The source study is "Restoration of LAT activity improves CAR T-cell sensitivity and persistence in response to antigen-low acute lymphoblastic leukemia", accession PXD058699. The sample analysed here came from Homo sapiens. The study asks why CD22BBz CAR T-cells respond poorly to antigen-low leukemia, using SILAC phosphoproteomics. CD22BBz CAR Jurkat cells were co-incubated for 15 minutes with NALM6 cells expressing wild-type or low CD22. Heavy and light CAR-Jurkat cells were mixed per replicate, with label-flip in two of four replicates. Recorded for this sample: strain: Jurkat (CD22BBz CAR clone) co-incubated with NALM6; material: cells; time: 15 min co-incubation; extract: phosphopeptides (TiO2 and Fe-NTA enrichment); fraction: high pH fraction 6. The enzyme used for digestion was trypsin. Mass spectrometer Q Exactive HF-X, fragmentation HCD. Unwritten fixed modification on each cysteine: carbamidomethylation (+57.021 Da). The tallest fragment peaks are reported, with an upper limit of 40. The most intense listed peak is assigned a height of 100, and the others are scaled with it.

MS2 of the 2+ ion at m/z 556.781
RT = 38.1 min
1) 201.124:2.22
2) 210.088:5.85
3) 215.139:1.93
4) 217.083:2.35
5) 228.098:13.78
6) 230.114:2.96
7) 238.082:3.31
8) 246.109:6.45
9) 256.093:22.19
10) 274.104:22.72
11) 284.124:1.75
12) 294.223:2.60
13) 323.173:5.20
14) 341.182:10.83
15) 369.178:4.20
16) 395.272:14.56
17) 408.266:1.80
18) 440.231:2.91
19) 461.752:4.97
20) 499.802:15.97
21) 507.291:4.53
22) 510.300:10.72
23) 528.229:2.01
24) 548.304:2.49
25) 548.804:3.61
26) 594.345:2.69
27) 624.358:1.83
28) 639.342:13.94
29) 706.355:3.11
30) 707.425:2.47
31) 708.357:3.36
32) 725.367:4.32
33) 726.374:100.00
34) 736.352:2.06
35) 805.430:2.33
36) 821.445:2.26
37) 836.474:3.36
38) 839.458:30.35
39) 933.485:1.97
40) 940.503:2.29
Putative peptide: DGTISEDTIR[+6.0201], probability 99%
Modifications: a heavy SILAC label on R10 | Formula: C38[13C]6H75N13O20 | Monoisotopic mass: 1111.5453 Da | Backbone bonds with an ion: 7 of 9 | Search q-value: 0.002 | Source protein: Tumor susceptibility gene 101 protein (TSG101, Q99816) | Residues: 218-227 | Species: Homo sapiens | Observed mass: 1111.547 Da | Order taken from the database: D1-G2, I9-R10
Fragment annotation:
726.374  y6
839.458  y7
274.104  b3
256.093  b3-H2O
395.272  y3
639.342  y5
510.300  y4
246.109  a3
461.752  y8-H2O^2+
369.178  b4-H2O
708.357  y6-H2O
294.223  y2
217.083  internal-SE
940.503  y8
821.445  y7-H2O
201.124  internal-IS
215.139  internal-TI